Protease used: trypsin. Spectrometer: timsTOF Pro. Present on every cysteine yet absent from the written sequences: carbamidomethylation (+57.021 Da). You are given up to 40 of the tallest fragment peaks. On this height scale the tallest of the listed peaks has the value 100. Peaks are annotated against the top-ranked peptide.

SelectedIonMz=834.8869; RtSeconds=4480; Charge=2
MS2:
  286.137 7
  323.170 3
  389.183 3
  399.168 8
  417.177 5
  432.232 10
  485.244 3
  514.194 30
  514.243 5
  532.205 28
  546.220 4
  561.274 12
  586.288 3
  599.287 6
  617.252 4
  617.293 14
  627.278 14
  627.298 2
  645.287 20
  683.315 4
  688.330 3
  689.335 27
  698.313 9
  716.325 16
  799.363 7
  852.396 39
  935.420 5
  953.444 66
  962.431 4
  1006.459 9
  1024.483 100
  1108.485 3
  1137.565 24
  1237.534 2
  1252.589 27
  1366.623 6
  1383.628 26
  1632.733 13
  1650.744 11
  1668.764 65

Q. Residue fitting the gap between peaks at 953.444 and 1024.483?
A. The match is alanine (A): gap 71.039, residue mass 71.037.

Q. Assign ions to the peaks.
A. 286.14 b3, 389.18 a4, 399.17 b4-H2O, 417.18 b4, 432.23 y3, 514.19 b5-H2O, 532.21 b5, 561.27 y4, 617.29 a6, 627.28 b6-H2O, 645.29 b6, 683.32 y11-H2O++, 688.33 a7, 689.34 y5, 698.31 b7-H2O, 716.33 b7, 799.36 b8-H2O, 852.40 y6, 953.44 y7, 962.43 b9-H2O, 1006.46 y8-H2O, 1024.48 y8, 1108.49 b10, 1137.57 y9, 1237.53 b11, 1252.59 y10, 1383.63 y11, 1668.76 precursor

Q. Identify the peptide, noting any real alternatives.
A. EGVMDIATYQEWAR
Estimated confidence: 0.99
Not ruled out: -

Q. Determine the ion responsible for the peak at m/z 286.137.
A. That peak, m/z 286.137, is b3: the first 3 residues (EGV), charge 1+.

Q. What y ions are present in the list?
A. y3, y4, y5, y6, y7, y8, y9, y10 and y11.

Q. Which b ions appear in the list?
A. b3, b4, b5, b6, b7, b10 and b11.